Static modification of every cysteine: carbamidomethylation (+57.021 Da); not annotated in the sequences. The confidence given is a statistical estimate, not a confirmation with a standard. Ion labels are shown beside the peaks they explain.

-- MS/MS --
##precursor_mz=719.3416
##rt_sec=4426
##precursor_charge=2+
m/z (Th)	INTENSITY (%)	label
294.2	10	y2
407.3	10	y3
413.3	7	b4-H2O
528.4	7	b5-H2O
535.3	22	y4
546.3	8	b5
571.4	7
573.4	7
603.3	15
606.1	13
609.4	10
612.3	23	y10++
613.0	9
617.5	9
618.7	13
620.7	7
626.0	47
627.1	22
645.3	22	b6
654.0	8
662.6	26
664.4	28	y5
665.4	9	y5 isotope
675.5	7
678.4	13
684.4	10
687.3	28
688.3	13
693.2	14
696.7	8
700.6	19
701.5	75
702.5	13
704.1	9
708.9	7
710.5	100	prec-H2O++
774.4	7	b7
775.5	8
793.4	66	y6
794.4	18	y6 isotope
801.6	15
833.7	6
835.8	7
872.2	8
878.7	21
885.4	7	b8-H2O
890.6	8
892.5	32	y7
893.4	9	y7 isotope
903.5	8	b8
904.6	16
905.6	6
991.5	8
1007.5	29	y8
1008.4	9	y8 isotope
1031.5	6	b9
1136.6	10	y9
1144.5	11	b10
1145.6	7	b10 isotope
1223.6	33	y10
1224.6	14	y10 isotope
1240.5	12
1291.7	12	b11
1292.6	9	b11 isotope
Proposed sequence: LTSEDVEEQIM(+15.99)K (prob. 99%)
PTMs: oxidation on M11; Precursor error: -1.3 ppm; Matched intensity: 50%; Bonds covered: 10 of 11; Observed mass: 1436.669 Da

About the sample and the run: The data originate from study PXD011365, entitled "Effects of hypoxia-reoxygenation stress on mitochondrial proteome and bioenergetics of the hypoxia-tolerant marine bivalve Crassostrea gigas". The analysed material came from Magallana gigas. Sample details: material: gill mitochondria; extract: phosphoprotein-enriched mitochondrial proteins. enzyme=trypsin. Ion dissociation was performed by CID. MS2 resolution: low (0.5 m/z tolerance).